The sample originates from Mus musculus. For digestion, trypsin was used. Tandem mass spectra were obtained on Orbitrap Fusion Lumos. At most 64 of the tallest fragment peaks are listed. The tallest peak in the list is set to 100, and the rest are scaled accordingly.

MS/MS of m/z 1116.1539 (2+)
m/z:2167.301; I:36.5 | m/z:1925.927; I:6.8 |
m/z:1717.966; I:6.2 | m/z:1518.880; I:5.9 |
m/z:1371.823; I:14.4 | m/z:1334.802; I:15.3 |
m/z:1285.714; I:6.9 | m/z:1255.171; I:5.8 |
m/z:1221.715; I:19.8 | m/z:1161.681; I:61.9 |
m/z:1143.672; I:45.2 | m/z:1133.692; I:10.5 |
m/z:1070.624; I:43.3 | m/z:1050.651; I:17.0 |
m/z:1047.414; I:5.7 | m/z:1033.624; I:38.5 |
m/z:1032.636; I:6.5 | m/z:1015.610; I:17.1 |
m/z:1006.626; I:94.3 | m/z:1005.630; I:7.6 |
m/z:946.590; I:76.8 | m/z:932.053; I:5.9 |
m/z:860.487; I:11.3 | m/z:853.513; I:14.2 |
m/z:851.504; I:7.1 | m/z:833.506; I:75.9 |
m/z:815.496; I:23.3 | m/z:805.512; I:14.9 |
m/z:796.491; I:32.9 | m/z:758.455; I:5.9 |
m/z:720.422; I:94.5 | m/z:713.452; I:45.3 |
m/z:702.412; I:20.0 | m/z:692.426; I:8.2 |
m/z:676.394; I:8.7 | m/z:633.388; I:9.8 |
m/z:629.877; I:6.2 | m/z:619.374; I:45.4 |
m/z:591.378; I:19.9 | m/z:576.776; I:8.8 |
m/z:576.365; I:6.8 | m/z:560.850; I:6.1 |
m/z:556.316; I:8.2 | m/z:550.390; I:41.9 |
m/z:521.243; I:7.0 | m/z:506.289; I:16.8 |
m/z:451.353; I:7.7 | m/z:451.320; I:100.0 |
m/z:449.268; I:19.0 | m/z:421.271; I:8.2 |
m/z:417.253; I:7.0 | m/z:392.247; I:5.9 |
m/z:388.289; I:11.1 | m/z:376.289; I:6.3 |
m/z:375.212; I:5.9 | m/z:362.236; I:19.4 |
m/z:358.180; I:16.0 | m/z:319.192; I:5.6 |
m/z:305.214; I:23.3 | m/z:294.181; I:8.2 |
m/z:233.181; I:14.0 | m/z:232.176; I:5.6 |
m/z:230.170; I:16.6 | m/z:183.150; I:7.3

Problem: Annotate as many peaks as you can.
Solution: 451.320 [y1 +K[TMTpro]] | 550.390 [y2 +V] | 713.452 [y3 +Y] | 860.487 [y4 +M[Oxidation]] | 1070.624 [y6 +PL] | 1285.714 [y8 +SQ] | 362.236 [b1 +[TMTpro]-G] | 449.268 [b2 +S] | 506.289 [b3 +G] | 619.374 [b4 +L] | 720.422 [b5 +T] | 833.506 [b6 +I] | 946.590 [b7 +L] | 1033.624 [b8 +S] | 1161.681 [b9 +Q] | 1371.823 [b11 +PL] | 796.491 [y4-64] | 1006.626 [y6-64] | 1221.715 [y8-64] | 1334.802 [y9-64] | 702.412 [b5-18] | 815.496 [b6-18] | 1015.610 [b8-18] | 1143.672 [b9-18] | 421.271 [a2] | 591.378 [a4] | 692.426 [a5] | 805.512 [a6] | 1005.630 [a8] | 1133.692 [a9] | 358.180 [int PLM[Oxidation]] | 521.243 [int PLM[Oxidation]Y] | 305.214 [whole tag]

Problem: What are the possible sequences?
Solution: [TMTpro]-GSGLTILSQPLM[Oxidation]YVK[TMTpro]
Match probability: 99%

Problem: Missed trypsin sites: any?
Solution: The peptide contains none.

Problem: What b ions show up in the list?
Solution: b1, b2, b3, b4, b5, b6, b7, b8, b9 and b11.

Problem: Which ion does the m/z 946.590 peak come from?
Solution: Assignment for m/z 946.590: b7, i.e. the first 7 residues (GSGLTIL), charge 1+.